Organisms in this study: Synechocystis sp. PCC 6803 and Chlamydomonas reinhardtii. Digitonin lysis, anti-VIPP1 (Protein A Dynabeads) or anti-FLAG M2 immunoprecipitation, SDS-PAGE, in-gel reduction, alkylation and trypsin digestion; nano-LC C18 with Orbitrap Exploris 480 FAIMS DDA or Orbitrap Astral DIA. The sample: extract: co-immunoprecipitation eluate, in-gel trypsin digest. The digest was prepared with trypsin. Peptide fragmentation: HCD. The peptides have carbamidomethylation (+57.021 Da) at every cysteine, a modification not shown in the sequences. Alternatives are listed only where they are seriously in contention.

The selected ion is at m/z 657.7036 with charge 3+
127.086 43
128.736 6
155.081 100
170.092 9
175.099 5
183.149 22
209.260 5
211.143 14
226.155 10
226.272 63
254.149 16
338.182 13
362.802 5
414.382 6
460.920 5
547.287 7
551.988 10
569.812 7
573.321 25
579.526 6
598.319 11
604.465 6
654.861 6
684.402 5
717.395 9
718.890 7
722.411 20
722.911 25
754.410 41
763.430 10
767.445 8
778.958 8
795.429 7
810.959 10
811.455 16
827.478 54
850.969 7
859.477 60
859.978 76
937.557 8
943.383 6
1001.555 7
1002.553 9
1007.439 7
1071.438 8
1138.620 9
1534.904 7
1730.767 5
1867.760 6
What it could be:
* GPVPLAQLGHAVQRPVGM[+15.9949]K - near certain
Calculated mass: 1970.0884 Da | Precursor mass error: +0.3 ppm | Protein match: Nucleoplasmin-like domain-containing protein (CHLRE_12g551050v5, A0A2K3D658) | Protein positions: 329-347
Fragment assignments:
127.086 43 a2
128.736 6 none
155.081 100 b2
170.092 9 none
175.099 5 none
183.149 22 PL-28 internal
209.260 5 none
211.143 14 PL internal
226.155 10 a3
226.272 63 none
254.149 16 b3
338.182 13 none
362.802 5 none
414.382 6 none
460.920 5 none
547.287 7 y5
551.988 10 none
569.812 7 y10^2
573.321 25 y16^3
579.526 6 none
598.319 11 y11^2
604.465 6 none
654.861 6 y12^2
684.402 5 none
717.395 9 none
718.890 7 y13^2
722.411 20 y14-64^2
722.911 25 y14-64^2 M+1
754.410 41 y14^2
763.430 10 none
767.445 8 y7-64
778.958 8 none
795.429 7 none
810.959 10 b16^2
811.455 16 b16^2 M+1
827.478 54 y16-64^2
850.969 7 y16-17^2
859.477 60 y16^2
859.978 76 y16^2 M+1
937.557 8 y9-64
943.383 6 none
1001.555 7 y9
1002.553 9 none
1007.439 7 none
1071.438 8 none
1138.620 9 y10
1534.904 7 none
1730.767 5 none
1867.760 6 none